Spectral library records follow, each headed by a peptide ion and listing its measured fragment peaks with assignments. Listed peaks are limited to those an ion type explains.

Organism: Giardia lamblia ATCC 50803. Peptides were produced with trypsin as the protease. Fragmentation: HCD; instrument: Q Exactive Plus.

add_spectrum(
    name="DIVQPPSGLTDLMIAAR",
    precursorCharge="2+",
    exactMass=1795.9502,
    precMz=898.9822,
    peaks=[(175.119,5,"y(1)"),(185.092,3,"internal PS"),(195.113,2,"internal PP"),(197.129,4,"internal LT-H2O"),(201.123,24,"a(2)"),(215.138,2,"internal LT"),(228.134,19,"internal VQ"),(229.118,42,"b(2)"),(282.144,2,"internal PPS"),(310.177,1,"b(3)-H2O"),(317.193,3,"y(3)"),(328.187,15,"b(3)"),(430.277,2,"y(4)"),(456.246,2,"b(4)"),(622.838,12,"y(12)++"),(671.363,100,"y(13)++"),(674.402,7,"y(6)"),(789.429,2,"y(7)"),(890.478,8,"y(8)"),(1060.583,3,"y(10)"),(1147.613,6,"y(11)"),(1244.663,13,"y(12)"),(1323.705,3,"y(13)-H2O"),(1324.687,2,"y(13)-NH3"),(1341.720,70,"y(13)"),(1452.764,3,"y(14)-NH3")]
)
Reliability: very high